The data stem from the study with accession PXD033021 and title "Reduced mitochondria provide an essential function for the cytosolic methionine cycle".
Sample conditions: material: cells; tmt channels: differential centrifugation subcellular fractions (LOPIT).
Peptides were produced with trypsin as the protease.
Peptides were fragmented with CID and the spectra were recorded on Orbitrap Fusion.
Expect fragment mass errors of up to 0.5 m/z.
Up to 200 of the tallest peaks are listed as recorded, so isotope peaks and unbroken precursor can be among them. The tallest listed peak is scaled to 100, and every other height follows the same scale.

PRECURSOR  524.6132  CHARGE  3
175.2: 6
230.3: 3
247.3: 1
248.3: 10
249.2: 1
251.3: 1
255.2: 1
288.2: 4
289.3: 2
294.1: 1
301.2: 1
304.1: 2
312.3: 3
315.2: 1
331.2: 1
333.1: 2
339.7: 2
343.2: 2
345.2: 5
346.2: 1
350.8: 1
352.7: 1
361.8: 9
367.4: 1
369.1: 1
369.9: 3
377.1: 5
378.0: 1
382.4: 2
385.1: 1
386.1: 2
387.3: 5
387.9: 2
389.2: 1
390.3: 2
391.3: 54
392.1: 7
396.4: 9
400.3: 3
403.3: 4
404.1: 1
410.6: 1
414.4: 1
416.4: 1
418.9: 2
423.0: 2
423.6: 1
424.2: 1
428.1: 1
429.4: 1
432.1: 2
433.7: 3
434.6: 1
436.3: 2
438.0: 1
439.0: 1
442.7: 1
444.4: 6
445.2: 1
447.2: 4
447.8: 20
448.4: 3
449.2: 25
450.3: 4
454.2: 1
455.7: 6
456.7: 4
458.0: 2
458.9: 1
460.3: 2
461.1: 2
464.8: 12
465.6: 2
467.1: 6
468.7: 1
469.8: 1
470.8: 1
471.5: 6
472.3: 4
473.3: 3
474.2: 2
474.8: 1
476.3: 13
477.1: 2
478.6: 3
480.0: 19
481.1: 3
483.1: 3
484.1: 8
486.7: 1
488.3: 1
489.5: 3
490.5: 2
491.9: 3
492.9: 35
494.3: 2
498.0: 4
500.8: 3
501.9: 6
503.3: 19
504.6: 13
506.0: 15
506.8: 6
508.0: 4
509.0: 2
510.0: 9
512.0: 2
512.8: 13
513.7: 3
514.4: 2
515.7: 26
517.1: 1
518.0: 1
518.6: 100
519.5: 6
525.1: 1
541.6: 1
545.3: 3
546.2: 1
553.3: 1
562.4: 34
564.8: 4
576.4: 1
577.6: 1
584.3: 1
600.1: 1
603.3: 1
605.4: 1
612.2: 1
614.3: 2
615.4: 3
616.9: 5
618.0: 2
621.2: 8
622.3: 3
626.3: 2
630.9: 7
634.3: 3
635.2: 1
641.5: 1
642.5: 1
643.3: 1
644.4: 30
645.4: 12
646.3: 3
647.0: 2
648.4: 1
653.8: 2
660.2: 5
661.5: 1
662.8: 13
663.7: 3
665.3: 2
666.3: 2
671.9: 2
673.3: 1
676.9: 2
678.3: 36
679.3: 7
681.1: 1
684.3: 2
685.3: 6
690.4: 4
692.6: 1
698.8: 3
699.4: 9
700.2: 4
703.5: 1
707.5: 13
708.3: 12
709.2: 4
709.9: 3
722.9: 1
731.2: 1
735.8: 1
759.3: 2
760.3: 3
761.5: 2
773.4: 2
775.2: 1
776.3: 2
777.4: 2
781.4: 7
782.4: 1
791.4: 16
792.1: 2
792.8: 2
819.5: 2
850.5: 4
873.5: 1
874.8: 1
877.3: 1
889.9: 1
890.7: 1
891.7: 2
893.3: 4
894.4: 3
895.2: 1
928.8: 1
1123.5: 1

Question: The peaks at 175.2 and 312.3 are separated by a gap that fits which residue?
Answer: The distance between the peaks is 137.1, which fits the residue mass of histidine (H), 137.1.

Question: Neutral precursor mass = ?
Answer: From (m/z − 1.00728) × 3 we get 1570.818 Da.

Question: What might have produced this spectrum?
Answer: [+229.1629]-DVTVHLGGDHHR (prob. 99%)

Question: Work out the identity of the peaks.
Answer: y1 (175.2) | y2 (312.3) | y3 (449.2) | y5 (621.2) | y6 (678.3) | y7 (791.4) | y7++ (396.4) | y8++ (464.8) | b1 (345.2) | b3 (545.3) | b4 (644.4) | b5 (781.4) | b5++ (391.3) | b6++ (447.8) | b7++ (476.3) | b8++ (504.6) | b9++ (562.4) | b11++ (699.4) | prec-H2O+++ (518.6) | y3 isotope (450.3) | b3 isotope (546.2) | y5 isotope (622.3) | b4 isotope (645.4) | y6 isotope (679.3) | b5 isotope (782.4)

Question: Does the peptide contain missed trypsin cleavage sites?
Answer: Count: 0.

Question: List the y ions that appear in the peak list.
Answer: y1, y2, y3, y5, y6, y7 and y8.